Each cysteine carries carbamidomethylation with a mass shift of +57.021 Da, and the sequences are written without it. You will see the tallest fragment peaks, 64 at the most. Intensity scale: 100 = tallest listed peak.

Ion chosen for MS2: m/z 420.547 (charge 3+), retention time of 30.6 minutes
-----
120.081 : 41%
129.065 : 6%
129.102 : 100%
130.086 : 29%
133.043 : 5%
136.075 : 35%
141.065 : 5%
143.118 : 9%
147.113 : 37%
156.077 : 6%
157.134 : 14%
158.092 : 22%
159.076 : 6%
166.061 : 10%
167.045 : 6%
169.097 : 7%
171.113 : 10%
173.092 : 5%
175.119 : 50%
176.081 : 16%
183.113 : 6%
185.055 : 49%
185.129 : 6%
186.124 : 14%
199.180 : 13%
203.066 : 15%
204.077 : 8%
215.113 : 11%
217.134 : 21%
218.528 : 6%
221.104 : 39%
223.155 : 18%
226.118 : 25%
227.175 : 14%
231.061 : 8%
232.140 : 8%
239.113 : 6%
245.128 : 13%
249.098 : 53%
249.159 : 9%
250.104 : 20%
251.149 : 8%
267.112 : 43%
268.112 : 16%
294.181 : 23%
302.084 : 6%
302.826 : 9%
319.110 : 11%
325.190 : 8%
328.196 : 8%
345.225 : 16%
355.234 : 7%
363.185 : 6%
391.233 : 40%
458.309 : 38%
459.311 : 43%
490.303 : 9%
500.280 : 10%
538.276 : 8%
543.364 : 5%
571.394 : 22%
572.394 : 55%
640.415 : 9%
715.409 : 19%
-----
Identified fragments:
y(1)+: 147.113
y(2)+: 294.181
y(3)+: 391.233
y(4)+: 490.303
y(6)+: 715.409
b(2)+: 231.061
y(1)-H2O+: 129.102
y(1)-NH3+: 130.086
a(2)+: 203.066
immonium F: 120.081
ID: DDEGKPQVPFK
Conf.: confident, 99%
Mods: none; Chemical formula: C56H86N14O19; Matched intensity: 27%; Protein: Valine--tRNA ligase (valS, B4F2M9); Protein positions: 540-550; Protein's organism: Proteus mirabilis

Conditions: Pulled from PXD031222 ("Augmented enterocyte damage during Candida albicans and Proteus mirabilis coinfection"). Organisms in this study: Candida albicans and Proteus mirabilis HI4320. Proteins were proteolysed with trypsin. Mass spectrometer used: Q Exactive HF.